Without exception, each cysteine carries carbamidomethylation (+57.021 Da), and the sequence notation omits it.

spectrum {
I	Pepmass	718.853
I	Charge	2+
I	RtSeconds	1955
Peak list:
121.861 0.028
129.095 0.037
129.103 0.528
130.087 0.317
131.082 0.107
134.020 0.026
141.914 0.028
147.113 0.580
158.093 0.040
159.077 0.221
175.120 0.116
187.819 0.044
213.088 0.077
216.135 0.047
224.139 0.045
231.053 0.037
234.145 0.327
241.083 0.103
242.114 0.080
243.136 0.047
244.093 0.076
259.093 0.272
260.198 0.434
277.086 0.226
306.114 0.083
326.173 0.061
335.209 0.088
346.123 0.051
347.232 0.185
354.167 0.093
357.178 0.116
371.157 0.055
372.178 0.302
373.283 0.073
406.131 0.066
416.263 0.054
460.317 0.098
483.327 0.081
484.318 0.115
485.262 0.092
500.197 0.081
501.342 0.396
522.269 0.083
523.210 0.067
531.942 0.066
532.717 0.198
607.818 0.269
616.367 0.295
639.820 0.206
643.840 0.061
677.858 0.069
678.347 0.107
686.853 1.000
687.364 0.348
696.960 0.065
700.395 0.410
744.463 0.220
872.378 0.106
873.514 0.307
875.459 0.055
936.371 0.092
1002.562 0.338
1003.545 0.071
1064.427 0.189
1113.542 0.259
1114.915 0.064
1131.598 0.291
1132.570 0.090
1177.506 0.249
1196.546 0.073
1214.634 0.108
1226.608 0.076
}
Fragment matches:
ion	m/z
y1	147.113
y2	260.198
y3	373.283
y4	501.342
y5	616.367
y6	744.463
y7	873.514
y8	1002.562
y9	1131.598
y10^2+	639.820
b2	159.077
b3	306.114
b8	936.371
b9	1064.427
b9^2+	532.717
b10	1177.506
y1-H2O	129.103
y1-NH3	130.087
y4-NH3	484.318
y10-CH4SO	1214.634
y10-CH4SO^2+	607.818
b3-CH4SO	242.114
b4-CH4SO	371.157
a2	131.082
p-CH4SO^2+	686.853
internal EE-H2O	241.083
internal DQ	244.093
internal EE	259.093
internal M(+15.99)E	277.086
internal DQL	357.178
internal M(+15.99)EE	406.131
Top candidate: SAM(+15.99)EEEKDQLIK
Estimated confidence: confident
Formula: C59H101N15O24S
Calculated mass: 1435.6865 Da
Share of listed intensity explained: 65%
Source protein: Intraflagellar transport protein 81 homolog (IFT81, Q8WYA0)
Measured neutral mass: 1435.691 Da

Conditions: In terms of species, the sample is from Homo sapiens. Peptide fragmentation: HCD.